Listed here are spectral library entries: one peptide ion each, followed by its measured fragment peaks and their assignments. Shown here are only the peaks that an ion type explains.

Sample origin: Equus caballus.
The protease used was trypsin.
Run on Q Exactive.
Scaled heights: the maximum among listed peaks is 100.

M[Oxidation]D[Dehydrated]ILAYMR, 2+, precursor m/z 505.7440
(136.076 | 63) "imm(Y)"
(158.092 | 29) "y(1)-NH3"
(175.119 | 100) "y(1)"
(199.180 | 11) "int(IL-CO)"
(217.064 | 41) "a(2)"
(227.175 | 7) "int(IL)"
(235.108 | 12) "int(AY)"
(245.059 | 25) "b(2)"
(289.133 | 33) "y(2)-NH3"
(306.159 | 13) "y(2)"
(452.196 | 12) "y(3)-NH3"
(469.222 | 31) "y(3)"
(471.227 | 8) "b(4)"
(540.260 | 99) "y(4)"
(653.344 | 75) "y(5)"
(677.333 | 7) "a(6)"
(705.330 | 16) "b(6)"
(766.428 | 30) "y(6)"
Reliability: probable

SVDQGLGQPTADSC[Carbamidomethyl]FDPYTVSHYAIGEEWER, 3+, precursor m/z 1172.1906
(143.118 | 22) "int(GL-CO)"
(159.113 | 80) "a(2)"
(171.113 | 45) "int(GL)"
(175.119 | 57) "y(1)"
(181.097 | 23) "int(PT-H2O)"
(186.087 | 30) "int(QG)"
(187.108 | 51) "b(2)"
(199.108 | 19) "int(PT)"
(201.123 | 19) "int(TV)"
(244.093 | 58) "int(DQ)"
(248.070 | 15) "int(SC[Carbamidomethyl])"
(299.171 | 20) "int(QGL)"
(301.114 | 67) "int(DQG)"
(356.193 | 14) "int(QGLG)"
(362.170 | 8) "int(PYT)"
(385.172 | 57) "int(PTAD)"
(414.197 | 16) "int(DQGL)"
(430.193 | 15) "b(4)"
(469.205 | 44) "b(5)-H2O"
(472.201 | 8) "int(PTADS)"
(487.214 | 22) "b(5)"
(490.241 | 21) "y(3)"
(582.289 | 14) "b(6)-H2O"
(619.283 | 20) "y(4)"
(639.311 | 15) "b(7)-H2O"
(805.348 | 67) "y(6)"
(918.431 | 33) "y(7)"
(989.470 | 61) "y(8)"
(1152.531 | 39) "y(9)"
(1376.621 | 69) "y(11)"
(1475.686 | 18) "y(12)"
(1836.857 | 100) "y(15)"
Reliability: confident

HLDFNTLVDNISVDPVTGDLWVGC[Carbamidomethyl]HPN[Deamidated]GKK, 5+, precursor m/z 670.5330
(130.087 | 28) "y(1)-NH3"
(147.113 | 24) "y(1)"
(159.092 | 66) "imm(W)"
(223.155 | 23) "a(2)"
(251.150 | 39) "b(2)"
(274.103 | 46) "int(TGD)"
(298.176 | 20) "int(PVT)"
(329.145 | 28) "int(VDN)"
(332.230 | 37) "y(3)"
(366.177 | 30) "b(3)"
(398.204 | 29) "int(PN[Deamidated]GK)"
(447.255 | 20) "y(4)"
(513.247 | 34) "b(4)"
(544.309 | 100) "y(5)"
(627.290 | 47) "b(5)"
(710.327 | 62) "b(6)-H2O"
(728.336 | 93) "b(6)"
(841.419 | 56) "b(7)"
(898.419 | 54) "y(8)"
(940.489 | 19) "b(8)"
(997.487 | 45) "y(9)"
(1169.551 | 20) "b(10)"
(1183.571 | 25) "y(10)"
Reliability: confident